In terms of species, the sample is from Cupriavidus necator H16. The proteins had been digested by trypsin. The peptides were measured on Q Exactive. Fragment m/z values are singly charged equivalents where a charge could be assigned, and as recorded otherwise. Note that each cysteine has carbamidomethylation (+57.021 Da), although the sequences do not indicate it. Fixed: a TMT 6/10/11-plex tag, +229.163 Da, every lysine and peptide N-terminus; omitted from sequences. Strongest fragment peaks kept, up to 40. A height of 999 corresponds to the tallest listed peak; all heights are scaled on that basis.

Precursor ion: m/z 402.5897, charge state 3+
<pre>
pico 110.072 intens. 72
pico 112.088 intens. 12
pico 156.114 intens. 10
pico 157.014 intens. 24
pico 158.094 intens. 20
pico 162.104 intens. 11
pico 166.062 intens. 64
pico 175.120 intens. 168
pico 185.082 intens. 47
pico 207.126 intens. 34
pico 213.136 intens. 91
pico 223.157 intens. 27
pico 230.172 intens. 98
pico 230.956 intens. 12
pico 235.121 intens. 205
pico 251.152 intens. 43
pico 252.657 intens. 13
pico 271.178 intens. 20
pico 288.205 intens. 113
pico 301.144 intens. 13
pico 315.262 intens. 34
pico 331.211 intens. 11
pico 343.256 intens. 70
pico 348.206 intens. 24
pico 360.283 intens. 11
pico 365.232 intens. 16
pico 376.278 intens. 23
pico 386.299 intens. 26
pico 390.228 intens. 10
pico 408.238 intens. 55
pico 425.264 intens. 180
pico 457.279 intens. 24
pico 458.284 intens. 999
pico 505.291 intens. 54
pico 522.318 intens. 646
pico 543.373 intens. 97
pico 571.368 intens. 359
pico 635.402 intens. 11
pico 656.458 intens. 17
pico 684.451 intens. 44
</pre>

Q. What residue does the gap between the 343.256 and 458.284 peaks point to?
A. The distance between the peaks is 115.028, which fits the residue mass of aspartate (D), 115.027.

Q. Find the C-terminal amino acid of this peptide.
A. The residue is arginine (R).

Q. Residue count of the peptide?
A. Number of residues: 8.

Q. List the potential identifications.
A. {"IDLLPHLR": 0.99}

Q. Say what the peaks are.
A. b2 = 458.284; y4 = 522.318; b3 = 571.368; PH internal = 235.121; y3 = 425.264; y1 = 175.120; y2 = 288.205; whole tag = 230.172; a3 = 543.373; y3++ = 213.136; imm H = 110.072; b1 = 343.256; y3-NH3 = 408.238; y4-NH3 = 505.291; b4 = 684.451; HL internal = 251.152; a1 = 315.262; PH-CO internal = 207.126; HL-CO internal = 223.157; LPH internal = 348.206; y1-NH3 = 158.094; y2-NH3 = 271.178; a4 = 656.458; imm R-NH3 = 112.088; y5 = 635.402

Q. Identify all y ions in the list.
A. y1, y2, y3, y4 and y5.

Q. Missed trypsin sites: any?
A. Zero.

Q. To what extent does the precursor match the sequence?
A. The theoretical value, m/z 402.5904, yields a relative error of -1.8 ppm.

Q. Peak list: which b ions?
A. b1, b2, b3 and b4.